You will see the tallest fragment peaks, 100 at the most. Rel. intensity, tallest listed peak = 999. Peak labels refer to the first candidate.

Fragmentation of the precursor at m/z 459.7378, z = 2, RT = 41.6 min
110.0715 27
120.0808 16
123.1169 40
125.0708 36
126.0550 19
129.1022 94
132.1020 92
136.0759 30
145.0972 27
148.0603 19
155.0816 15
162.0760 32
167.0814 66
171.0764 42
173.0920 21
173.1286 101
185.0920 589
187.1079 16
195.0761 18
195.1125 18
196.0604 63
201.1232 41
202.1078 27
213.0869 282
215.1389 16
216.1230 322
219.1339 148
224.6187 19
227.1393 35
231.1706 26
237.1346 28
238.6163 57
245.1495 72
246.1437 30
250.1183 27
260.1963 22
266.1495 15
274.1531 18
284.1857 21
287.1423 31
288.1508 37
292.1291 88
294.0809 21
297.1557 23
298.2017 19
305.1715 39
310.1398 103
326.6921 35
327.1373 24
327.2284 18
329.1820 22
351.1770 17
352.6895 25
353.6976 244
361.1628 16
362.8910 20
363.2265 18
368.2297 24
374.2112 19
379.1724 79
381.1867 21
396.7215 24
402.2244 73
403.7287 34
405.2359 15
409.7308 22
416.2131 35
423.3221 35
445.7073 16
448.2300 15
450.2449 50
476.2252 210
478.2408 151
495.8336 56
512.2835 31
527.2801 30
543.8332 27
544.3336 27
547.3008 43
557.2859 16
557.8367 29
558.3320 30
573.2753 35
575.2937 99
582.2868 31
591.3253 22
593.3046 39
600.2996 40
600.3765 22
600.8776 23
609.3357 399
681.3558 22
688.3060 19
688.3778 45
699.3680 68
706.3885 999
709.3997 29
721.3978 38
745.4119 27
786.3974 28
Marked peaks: {"132.1020": "y1 +I", "231.1706": "y2 +V", "368.2297": "y3 +H", "512.2835": "y5 +GS", "609.3357": "y6 +P", "305.1715": "y6(2+)", "706.3885": "y7 +P", "353.6976": "y7(2+)", "402.2244": "y8(2+) +P", "213.0869": "b2 +DP", "310.1398": "b3 +P", "688.3060": "b7", "591.3253": "y6-18", "688.3778": "y7-18", "195.0761": "b2-18", "292.1291": "b3-18", "185.0920": "a2", "155.0816": "internal-PG", "195.1125": "internal-PP", "237.1346": "internal-HV", "379.1724": "internal-PGSH", "381.1867": "internal-GSHV", "476.2252": "internal-PPGSH", "478.2408": "internal-PGSHV", "573.2753": "internal-PPPGSH", "575.2937": "internal-PPGSHV", "110.0715": "imm(H)"}
Best hit: DPPPGSHVI, 99%
Mods: none; Precursor error: +0.4 ppm; Share of listed intensity explained: 58%; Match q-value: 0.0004; Protein: 28S rRNA (cytosine-C(5))-methyltransferase (NSUN5, Q96P11); Measured neutral mass: 917.461 Da
Probably co-isolated: TAKDPSVSI (2+, m/z 459.25): b2 173.0920, y2 219.1339, y4 405.2359, b4 416.2131, b6 600.2996, b7 699.3680, y7 745.4119, b8 786.3974

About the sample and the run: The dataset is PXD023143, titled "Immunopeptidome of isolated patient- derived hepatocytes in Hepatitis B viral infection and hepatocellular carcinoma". Origin (species): Homo sapiens. Conditions of this sample: extract: HLA-I bound peptides (immunoprecipitation). The spectra come from peptides that were not subjected to protease digestion. Fragmentation by HCD; spectra measured on Orbitrap Fusion Lumos.